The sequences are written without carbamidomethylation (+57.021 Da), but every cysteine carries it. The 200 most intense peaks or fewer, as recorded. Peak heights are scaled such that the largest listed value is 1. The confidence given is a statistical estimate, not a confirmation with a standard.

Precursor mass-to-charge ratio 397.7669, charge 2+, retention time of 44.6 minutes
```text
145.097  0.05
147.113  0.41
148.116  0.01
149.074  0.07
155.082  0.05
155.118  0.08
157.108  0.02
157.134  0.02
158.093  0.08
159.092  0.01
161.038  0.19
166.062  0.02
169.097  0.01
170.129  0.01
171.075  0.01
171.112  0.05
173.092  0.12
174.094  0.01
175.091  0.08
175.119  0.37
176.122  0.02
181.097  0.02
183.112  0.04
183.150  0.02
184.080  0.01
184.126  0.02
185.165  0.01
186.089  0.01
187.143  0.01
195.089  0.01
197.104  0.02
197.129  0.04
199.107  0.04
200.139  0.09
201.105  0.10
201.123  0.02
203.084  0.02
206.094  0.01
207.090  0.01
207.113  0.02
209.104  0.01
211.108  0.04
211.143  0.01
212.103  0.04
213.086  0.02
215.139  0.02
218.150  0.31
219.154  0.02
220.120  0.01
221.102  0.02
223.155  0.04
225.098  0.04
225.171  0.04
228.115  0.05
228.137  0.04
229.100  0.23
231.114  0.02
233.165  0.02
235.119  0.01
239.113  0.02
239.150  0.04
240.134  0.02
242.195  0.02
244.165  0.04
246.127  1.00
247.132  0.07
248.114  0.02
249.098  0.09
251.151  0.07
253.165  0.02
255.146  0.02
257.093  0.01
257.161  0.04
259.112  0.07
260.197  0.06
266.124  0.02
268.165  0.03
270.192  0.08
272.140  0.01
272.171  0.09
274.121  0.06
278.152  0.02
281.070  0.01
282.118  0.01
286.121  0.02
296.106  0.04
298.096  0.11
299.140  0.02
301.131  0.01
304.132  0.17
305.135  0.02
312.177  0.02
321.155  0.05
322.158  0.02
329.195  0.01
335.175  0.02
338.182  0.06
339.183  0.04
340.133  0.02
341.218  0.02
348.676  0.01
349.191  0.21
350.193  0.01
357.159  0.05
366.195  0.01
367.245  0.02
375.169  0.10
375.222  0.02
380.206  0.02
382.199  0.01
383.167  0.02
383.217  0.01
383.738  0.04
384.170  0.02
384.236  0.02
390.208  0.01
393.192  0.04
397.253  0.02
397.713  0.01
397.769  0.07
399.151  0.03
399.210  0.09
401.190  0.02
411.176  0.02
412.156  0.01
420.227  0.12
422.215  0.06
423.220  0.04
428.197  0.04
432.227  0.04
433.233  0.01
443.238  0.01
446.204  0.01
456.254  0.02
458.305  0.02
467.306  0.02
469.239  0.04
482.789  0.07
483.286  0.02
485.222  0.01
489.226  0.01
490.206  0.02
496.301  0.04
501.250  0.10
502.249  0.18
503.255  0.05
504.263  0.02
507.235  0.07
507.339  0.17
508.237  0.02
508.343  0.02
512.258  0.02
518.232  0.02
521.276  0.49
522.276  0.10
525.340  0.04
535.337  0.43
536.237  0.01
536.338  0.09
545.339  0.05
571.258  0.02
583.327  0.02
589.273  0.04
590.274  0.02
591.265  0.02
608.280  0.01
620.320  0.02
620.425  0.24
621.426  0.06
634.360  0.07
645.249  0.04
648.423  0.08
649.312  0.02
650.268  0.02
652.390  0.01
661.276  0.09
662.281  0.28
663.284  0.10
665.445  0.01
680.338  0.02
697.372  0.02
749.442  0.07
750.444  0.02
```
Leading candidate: RIPPAIK, moderate, 80%
Precursor neutral mass: 793.519 Da
Marked peaks: 147.113 (y1), 148.116 (y1 iso1), 242.195 (a2), 253.165 (b2-NH3), 260.197 (y2), 270.192 (b2), 367.245 (b3), 397.769 (precursor 2+), 507.339 (a5), 508.343 (a5 iso1), 525.340 (y5), 535.337 (b5), 536.338 (b5 iso1), 620.425 (a6), 621.426 (a6 iso1), 648.423 (b6)

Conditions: Sample origin: Homo sapiens. Tryptic digests of meningeal cells; about 3 µg peptides on an Ultimate 3000 RSLCnano with in-house C18 column and 140 min gradient, coupled to a Q Exactive HF; data-dependent top-16 acquisition, positive mode, HCD. Digestion protease: trypsin. MS/MS acquired on Q Exactive HF.